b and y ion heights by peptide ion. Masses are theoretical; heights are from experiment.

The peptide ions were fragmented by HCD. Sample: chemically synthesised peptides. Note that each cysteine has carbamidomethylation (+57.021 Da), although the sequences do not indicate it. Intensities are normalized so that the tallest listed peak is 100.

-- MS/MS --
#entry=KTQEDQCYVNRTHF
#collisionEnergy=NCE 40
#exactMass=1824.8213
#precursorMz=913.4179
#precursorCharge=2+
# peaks
230.1499 (21) [b2]  303.1452 (100) [y2]  358.2085 (16) [b3]
404.1928 (33) [y3]  487.2511 (21) [b4]  560.2939 (37) [y4]
602.2780 (23) [b5]  674.3369 (75) [y5]  773.4053 (61) [y6]
936.4686 (63) [y7]  1096.4993 (72) [y8]  1224.5579 (61) [y9]
1339.5848 (42) [y10]  1468.6274 (12) [y11]

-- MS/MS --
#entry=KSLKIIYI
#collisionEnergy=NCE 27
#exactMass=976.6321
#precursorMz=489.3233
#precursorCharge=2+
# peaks
132.1019 (35) [y1]  216.1343 (4) [b2]  295.1652 (100) [y2]
329.2183 (11) [b3]  342.2444 (6) [b6(2+)]  408.2493 (3) [y3]
423.7760 (35) [b7(2+)]  425.2758 (2) [y7(2+)]  457.3133 (15) [b4]
521.3334 (1) [y4]  570.3973 (24) [b5]  649.4283 (7) [y5]
683.4814 (67) [b6]  762.5124 (12) [y6]  846.5447 (40) [b7]
849.5444 (40) [y7]

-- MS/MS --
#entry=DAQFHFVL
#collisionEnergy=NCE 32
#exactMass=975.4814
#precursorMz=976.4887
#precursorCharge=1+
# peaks
187.0713 (9) [b2]  315.1299 (46) [b3]  462.1983 (22) [b4]
515.2977 (21) [y4]  599.2573 (100) [b5]  662.3661 (4) [y5]
746.3256 (75) [b6]  845.3940 (18) [b7]  861.4617 (1) [y7]

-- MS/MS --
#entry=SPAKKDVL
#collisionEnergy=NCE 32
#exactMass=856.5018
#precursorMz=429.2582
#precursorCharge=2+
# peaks
132.1019 (18) [y1]  185.0921 (21) [b2]  231.1703 (8) [y2]
256.1292 (5) [b3]  314.1767 (8) [b6(2+)]  337.2158 (6) [y6(2+)]
363.7109 (11) [b7(2+)]  384.2242 (5) [b4]  385.7422 (100) [y7(2+)]
474.2922 (16) [y4]  512.3191 (4) [b5]  602.3872 (26) [y5]
627.3461 (15) [b6]  673.4243 (45) [y6]  726.4145 (10) [b7]
770.4771 (6) [y7]

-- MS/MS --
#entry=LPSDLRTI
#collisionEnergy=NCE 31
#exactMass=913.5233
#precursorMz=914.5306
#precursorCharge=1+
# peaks
211.1441 (2) [b2]  233.1496 (2) [y2]  298.1761 (1) [b3]
389.2507 (10) [y3]  413.2031 (8) [b4]  502.3347 (100) [y4]
526.2871 (4) [b5]  617.3617 (2) [y5]  682.3882 (12) [b6]
704.3937 (3) [y6]  783.4359 (5) [b7]  801.4465 (44) [y7]

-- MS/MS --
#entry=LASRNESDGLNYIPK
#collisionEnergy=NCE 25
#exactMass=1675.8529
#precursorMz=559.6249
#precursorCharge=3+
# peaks
147.1128 (5) [y1]  185.1284 (25) [b2]  244.1656 (69) [y2]
317.6816 (2) [y5(2+)]  336.1772 (7) [b6(2+)]  357.2496 (7) [y3]
374.2236 (2) [y6(2+)]  379.6932 (7) [b7(2+)]  402.7343 (2) [y7(2+)]
437.2067 (12) [b8(2+)]  460.2478 (2) [y8(2+)]  465.7174 (7) [b9(2+)]
503.7638 (1) [y9(2+)]  520.3130 (10) [y4]  522.2595 (9) [b10(2+)]
542.3045 (2) [b5]  568.2852 (6) [y10(2+)]  579.2809 (14) [b11(2+)]
634.3559 (35) [y5]  660.8126 (19) [b12(2+)]  671.3471 (8) [b6]
703.3572 (3) [y12(2+)]  717.3546 (8) [b13(2+)]  746.8732 (100) [y13(2+)]
758.3792 (6) [b7]  782.3917 (62) [y14(2+)]  804.4614 (18) [y7]
873.4061 (7) [b8]  919.4883 (16) [y8]  930.4276 (19) [b9]
1006.5204 (4) [y9]  1043.5116 (5) [b10]  1157.5546 (3) [b11]
1320.6179 (7) [b12]

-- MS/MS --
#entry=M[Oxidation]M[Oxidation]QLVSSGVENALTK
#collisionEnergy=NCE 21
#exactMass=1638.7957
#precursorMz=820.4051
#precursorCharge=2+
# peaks
147.1128 (4) [y1]  248.1605 (13) [y2]  295.0781 (27) [b2]
361.2445 (7) [y3]  423.1367 (18) [b3]  432.2816 (4) [y4]
536.2207 (49) [b4]  546.3246 (8) [y5]  635.2891 (69) [b5]
673.3698 (2) [y13(2+)]  675.3672 (13) [y6]  722.3212 (11) [b6]
746.8875 (2) [y14(2+)]  774.4356 (4) [y7]  809.3532 (7) [b7]
831.4570 (22) [y8]  866.3746 (2) [b8]  918.4891 (24) [y9]
965.4431 (6) [b9]  1005.5211 (100) [y10]  1094.4857 (4) [b10]
1104.5895 (48) [y11]  1208.5286 (2) [b11]  1217.6736 (16) [y12]
1279.5657 (4) [b12]  1345.7322 (15) [y13]  1392.6498 (5) [b13]
1493.6974 (3) [b14]